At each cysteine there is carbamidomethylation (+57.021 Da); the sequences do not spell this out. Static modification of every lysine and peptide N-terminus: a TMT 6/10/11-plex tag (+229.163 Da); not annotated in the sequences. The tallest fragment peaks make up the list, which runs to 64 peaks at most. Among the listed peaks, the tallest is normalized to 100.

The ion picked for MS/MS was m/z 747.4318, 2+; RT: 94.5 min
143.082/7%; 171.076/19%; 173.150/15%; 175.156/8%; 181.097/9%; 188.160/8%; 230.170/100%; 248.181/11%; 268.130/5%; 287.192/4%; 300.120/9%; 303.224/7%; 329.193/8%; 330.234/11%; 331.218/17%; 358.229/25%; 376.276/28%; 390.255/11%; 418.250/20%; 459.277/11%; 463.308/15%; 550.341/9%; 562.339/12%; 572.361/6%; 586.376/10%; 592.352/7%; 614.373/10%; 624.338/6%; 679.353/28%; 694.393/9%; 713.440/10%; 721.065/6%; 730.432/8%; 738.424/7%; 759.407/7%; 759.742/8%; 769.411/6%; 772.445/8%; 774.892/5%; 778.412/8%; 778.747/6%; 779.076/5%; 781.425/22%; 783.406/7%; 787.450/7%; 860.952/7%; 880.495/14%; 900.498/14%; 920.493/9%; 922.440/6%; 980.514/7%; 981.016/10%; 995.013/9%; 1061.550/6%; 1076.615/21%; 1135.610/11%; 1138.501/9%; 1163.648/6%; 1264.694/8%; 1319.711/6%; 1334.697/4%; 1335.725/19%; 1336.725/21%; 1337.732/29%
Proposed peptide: TSPVVSGSSSK
Probability: 0.99
Molecular formula: C58[13C]8H114N14[15N]2O22 | Error: -0.8 ppm | Share of listed intensity explained: 40% | Backbone bonds with an ion: 8 of 10 | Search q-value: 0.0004 | Observed mass: 1492.849 Da | Order not fixed by the main ion series: P3-V4, G7-S8
Explained peaks:
ion	m/z
whole tag	230.17
y1	376.28
y6	781.43
y9	1076.62
b2	418.25
b1	331.22
y2	463.31
y7	880.50
a2	390.26
a4	586.38
b4	614.37
b5	713.44
y3	550.34
y5	694.39
parent-H2O^2	738.42
a1	303.22
y10	1163.65
Another precursor seems to contribute: QTIAEQESK, charge 2, m/z 746.42; its peaks: b2 459.28, b3 572.36, y3 592.35, b5 772.45, b6 900.50, y6 920.49

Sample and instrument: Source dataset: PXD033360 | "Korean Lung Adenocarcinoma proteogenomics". Organism of origin: Homo sapiens. Experimental condition: material: lung tissue; clinical group: never-smoker lung adenocarcinoma without EGFR or ALK alteration; extract: tryptic peptides, high-pH reversed-phase fraction, global proteome; fraction: 1. Proteolysis was carried out with trypsin. These are HCD spectra acquired on Q Exactive.